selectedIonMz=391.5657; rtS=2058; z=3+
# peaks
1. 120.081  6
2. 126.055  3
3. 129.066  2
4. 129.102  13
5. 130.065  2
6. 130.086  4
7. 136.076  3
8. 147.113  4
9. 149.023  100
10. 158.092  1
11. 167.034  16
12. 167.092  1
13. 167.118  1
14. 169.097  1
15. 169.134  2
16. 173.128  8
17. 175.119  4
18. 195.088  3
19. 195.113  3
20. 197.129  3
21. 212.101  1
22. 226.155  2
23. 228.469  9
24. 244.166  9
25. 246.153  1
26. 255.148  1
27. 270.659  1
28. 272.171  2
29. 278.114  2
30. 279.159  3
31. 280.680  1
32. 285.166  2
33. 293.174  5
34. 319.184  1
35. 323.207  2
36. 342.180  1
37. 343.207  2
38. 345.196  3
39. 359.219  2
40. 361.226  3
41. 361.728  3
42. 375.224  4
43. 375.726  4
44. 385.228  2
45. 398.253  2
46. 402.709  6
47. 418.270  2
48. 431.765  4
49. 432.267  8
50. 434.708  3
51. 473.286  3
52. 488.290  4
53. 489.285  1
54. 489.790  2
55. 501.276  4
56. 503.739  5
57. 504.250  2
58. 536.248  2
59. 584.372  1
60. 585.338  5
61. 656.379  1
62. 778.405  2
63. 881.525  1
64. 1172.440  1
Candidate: PPPPKAPPFPK
Reliability: almost certain
Close rivals: none found
Molecular formula: C59H89N13O12
Theoretical neutral mass: 1171.6754 Da
Precursor error: -0.1 ppm
Matched intensity: 20%
Source protein: Zinc finger protein 580 (ZNF580, Q9UK33)
Protein's organism: Homo sapiens
Residues the ladder does not order: P4-K5, P8-F9
Matched peaks: immonium F at 120.081, y1-H2O at 129.102, y1-NH3 at 130.086, y1 at 147.113, a2 at 167.118, b2 at 195.113, y2-H2O at 226.155, y2 at 244.166, y5^2 at 293.174, b7^2 at 343.207, y4 at 488.290, y9^2 at 489.790, y5 at 585.338, y6 at 656.379, y8 at 881.525

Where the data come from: Organism: Homo sapiens. Sample conditions: strain: HEK-293T; material: nuclear extract; extract: mNeonGreen-Trap immunoprecipitation. enzyme=trypsin. MS2 spectra: HCD, acquired on Orbitrap Exploris 480.